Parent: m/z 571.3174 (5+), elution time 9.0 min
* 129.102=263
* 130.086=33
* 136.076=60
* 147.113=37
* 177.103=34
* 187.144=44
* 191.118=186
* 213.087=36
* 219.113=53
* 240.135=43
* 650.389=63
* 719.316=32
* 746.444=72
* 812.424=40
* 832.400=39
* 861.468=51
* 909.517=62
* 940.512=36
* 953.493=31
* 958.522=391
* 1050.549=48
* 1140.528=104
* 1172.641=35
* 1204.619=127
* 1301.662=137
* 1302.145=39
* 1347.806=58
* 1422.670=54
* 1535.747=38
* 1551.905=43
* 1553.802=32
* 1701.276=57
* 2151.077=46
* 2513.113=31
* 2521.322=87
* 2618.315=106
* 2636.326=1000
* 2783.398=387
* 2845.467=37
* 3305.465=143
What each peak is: y9 953.493, y10 1050.549, y12 1204.619, y13 1301.662, b14 1347.806, b16 1551.905
Peptide call: KPGGGLKLLN[+0.9840]GTPLFGPPGPPAAASPFHR
Match confidence: tentative
Observed mass: 2851.551 Da

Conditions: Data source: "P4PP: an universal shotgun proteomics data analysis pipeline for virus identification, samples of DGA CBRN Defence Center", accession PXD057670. Sample details: strain: Vero; material: cell culture supernatant; extract: SP3 bead-based trypsin digest. The protease here was trypsin. Mass spectrometer: Q Exactive.